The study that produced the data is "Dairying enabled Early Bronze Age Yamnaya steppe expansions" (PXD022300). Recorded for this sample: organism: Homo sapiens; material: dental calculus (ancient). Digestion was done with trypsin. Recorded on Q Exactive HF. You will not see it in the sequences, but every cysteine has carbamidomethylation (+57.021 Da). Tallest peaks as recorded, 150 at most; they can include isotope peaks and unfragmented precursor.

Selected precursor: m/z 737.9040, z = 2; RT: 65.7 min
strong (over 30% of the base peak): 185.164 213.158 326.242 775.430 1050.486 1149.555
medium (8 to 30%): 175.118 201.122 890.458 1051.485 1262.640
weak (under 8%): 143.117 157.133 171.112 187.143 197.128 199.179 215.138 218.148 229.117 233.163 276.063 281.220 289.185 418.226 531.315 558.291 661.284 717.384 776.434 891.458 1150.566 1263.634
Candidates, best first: {"LVLVCDPFIEAAK": "99%"}
Mods: only the fixed ones; Calculated monoisotopic mass: 1473.7901 Da; Mass error: +2.2 ppm; Intensity explained: 90%; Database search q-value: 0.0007; Precursor neutral mass: 1473.793 Da; Stretches of unproven order: L1-V2, P7-F8, A12-K13
Assignments: a2 at 185.164; y2-NH3 at 201.122; b2 at 213.158; y2 at 218.148; internal CD at 276.063; y3 at 289.185; b3 at 326.242; y4 at 418.226; y5 at 531.315; internal PFIEA at 558.291; y7 at 775.430; y7 isotope at 776.434; y8 at 890.458; y8 isotope at 891.458; y9 at 1050.486; y9 isotope at 1051.485; y10 at 1149.555; y10 isotope at 1150.566; y11 at 1262.640; y11 isotope at 1263.634